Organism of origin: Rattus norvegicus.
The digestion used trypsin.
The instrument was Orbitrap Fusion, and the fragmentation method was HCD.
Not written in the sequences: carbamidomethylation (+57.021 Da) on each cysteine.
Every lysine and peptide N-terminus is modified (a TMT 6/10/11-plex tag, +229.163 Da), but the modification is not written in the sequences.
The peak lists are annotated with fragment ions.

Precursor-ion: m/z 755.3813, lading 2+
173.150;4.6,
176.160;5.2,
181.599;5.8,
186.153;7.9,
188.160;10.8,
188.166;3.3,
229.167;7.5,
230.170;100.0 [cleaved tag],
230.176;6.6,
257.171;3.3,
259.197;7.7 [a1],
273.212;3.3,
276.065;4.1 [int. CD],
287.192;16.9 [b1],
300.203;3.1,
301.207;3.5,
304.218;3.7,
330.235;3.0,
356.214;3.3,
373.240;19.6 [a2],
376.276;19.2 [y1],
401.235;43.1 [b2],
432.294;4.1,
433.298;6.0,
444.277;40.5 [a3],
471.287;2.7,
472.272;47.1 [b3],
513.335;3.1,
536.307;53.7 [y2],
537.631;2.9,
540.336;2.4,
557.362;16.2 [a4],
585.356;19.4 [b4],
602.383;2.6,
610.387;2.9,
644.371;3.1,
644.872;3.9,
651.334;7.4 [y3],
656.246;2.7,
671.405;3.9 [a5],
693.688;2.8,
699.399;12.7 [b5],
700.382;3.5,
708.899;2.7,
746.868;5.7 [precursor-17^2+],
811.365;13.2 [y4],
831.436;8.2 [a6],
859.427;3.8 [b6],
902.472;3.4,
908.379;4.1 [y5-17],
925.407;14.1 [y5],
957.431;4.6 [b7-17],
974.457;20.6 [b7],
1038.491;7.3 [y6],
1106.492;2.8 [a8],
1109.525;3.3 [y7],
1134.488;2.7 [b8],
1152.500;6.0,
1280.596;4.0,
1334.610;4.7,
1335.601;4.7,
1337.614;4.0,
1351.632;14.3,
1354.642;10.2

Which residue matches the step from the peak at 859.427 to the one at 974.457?
With a residue mass of 115.027, aspartate (D) matches the gap of 115.030.

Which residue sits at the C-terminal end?
The residue is lysine (K).

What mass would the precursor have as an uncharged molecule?
The neutral mass is 1508.748 Da, from (m/z − 1.00728) × 2.

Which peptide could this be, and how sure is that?
GNALNCDCK, probability 99%

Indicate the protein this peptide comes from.
Leucine-rich repeat LGI family, member 3 (Lgi3, D3ZN61), residues 169 to 177; number of other genes with the same peptide: 1.

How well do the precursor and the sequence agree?
Error -0.1 ppm vs. calculated m/z 755.3813.

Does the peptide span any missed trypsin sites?
It has none.

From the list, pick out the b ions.
b1, b2, b3, b4, b5, b6, b7 and b8.